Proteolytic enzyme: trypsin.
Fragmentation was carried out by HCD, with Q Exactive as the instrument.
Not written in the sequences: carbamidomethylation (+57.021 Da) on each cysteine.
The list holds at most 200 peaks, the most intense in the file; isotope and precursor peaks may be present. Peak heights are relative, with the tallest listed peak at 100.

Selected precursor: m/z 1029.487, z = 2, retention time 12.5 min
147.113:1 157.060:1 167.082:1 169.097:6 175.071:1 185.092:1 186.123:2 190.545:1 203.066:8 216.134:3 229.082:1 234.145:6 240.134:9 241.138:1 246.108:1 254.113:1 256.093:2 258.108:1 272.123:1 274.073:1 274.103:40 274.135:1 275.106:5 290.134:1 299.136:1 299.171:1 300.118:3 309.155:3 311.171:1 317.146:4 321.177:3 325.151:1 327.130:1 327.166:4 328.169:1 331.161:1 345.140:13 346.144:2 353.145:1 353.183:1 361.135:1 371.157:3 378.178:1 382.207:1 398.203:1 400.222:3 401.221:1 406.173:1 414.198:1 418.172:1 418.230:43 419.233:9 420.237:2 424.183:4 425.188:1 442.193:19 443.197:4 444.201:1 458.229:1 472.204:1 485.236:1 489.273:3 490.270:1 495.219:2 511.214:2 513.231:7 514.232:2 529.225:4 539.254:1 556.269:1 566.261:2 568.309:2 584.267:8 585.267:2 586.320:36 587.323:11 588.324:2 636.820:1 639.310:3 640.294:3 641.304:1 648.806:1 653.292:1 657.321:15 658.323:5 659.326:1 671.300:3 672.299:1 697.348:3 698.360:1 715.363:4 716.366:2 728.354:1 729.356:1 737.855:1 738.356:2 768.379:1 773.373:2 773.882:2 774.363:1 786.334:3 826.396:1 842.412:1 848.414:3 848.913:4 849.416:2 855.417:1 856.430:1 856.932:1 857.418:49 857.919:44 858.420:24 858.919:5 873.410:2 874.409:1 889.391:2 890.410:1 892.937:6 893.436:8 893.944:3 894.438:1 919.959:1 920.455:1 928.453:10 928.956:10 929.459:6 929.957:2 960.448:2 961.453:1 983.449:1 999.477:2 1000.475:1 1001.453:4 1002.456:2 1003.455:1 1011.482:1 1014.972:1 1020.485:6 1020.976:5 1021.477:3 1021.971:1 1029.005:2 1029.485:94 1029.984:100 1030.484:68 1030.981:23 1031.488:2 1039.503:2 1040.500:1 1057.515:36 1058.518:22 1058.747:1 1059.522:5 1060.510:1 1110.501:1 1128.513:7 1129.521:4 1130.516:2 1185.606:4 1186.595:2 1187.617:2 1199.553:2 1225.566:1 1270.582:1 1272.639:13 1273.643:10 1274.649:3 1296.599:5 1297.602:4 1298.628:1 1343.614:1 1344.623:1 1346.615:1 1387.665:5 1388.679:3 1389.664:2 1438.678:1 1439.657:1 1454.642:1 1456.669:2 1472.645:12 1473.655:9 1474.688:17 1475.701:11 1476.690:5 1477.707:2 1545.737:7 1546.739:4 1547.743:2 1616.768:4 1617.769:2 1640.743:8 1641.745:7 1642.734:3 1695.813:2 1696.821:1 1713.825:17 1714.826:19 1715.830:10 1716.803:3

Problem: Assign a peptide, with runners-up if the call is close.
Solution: SDAAPAASDSKPSSAEPAPSSK (99%)

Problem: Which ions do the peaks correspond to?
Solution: 1029.984 parent 2+ isotope, 1029.485 parent 2+, 1030.484 parent 2+ 2nd isotope, 857.418 y18 2+, 857.919 y18 2+ isotope, 418.230 y4, 274.103 b3, 1057.515 y11, 586.320 y6, 858.420 y18 2+ 2nd isotope, 1030.981 parent 2+ 3rd isotope, 1058.518 y11 isotope, 442.193 b5, 1714.826 y18 isotope, 1713.825 y18, 1474.688 y15, 1272.639 y13, 345.140 b4, 1472.645 b16, 587.323 y6 isotope, 1475.701 y15 isotope, 1715.830 y18 2nd isotope, 928.956 y20 2+ isotope, 1273.643 y13 isotope, 928.453 y20 2+, 419.233 y4 isotope, 240.134 int. AAP, 1473.655 b16 isotope, 584.267 b7, 1640.743 b18, 893.436 y19 2+ isotope, 203.066 b2, 1641.745 b18 isotope, 1545.737 y16, 513.231 b6, 1020.485 parent-H2O 2+, 234.145 y2, 892.937 y19 2+, 929.459 y20 2+ 2nd isotope, 169.097 int. AP, 1387.665 y14, 858.919 y18 2+ 3rd isotope, 1059.522 y11 2nd isotope, 275.106 b3 isotope, 424.183 b5-H2O, 1546.739 y16 isotope, 715.363 y7, 443.197 b5 isotope, 1185.606 y12, 1616.768 y17, 848.913 y18-H2O 2+ isotope, 1001.453 b11, 317.146 a4, 327.166 int. PAAS, 529.225 int. PAASDS, 848.414 y18-H2O 2+, 400.222 y4-H2O, 216.134 y2-H2O, 1388.679 y14 isotope, 893.944 y19 2+ 2nd isotope, 671.300 b8, 321.177 y3, 1274.649 y13 2nd isotope, 697.348 y7-H2O, 786.334 b9, 773.882 y16 2+ isotope, 1617.769 y17 isotope, 495.219 b6-H2O, 566.261 b7-H2O, 849.416 y18-H2O 2+ 2nd isotope, 773.373 y16 2+, 346.144 b4 isotope, 1002.456 b11 isotope, 1039.503 y11-H2O, 585.267 b7 isotope, 1547.743 y16 2nd isotope, 1695.813 y18-H2O, 929.957 y20 2+ 3rd isotope, 568.309 y6-H2O, 256.093 b3-H2O, 514.232 b6 isotope, 716.366 y7 isotope, 420.237 y4 2nd isotope, 738.356 y15 2+ isotope, 588.324 y6 2nd isotope, 556.269 a7, 254.113 int. PSS-H2O, 401.221 y4-H2O isotope, 246.108 a3, 1343.614 b15, 272.123 int. PSS, 327.130 b4-H2O, 737.855 y15 2+, 1696.821 y18-H2O isotope, 185.092 int. PS, 311.171 int. AAPA, 472.204 int. PSSAE, 672.299 b8 isotope, 175.071 a2, 1040.500 y11-H2O isotope, 241.138 int. AAP isotope, 331.161 int. DSK, 147.113 y1, 414.198 a5, 855.417 y9-H2O, 361.135 int. ASDS, 983.449 b11-H2O, 636.820 y13 2+, 653.292 b8-H2O, 328.169 int. PAAS isotope, 1344.623 b15 isotope, 1003.455 b11 2nd isotope, 894.438 y19 2+ 3rd isotope, 444.201 b5 2nd isotope, 1454.642 b16-H2O, 353.183 int. PAPS, 425.188 b5-H2O isotope, 485.236 a6, 167.082 int. PS-H2O, 258.108 int. DAA

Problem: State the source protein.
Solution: Brain acid soluble protein 1 (Basp1, Q91XV3), residues 160 to 181.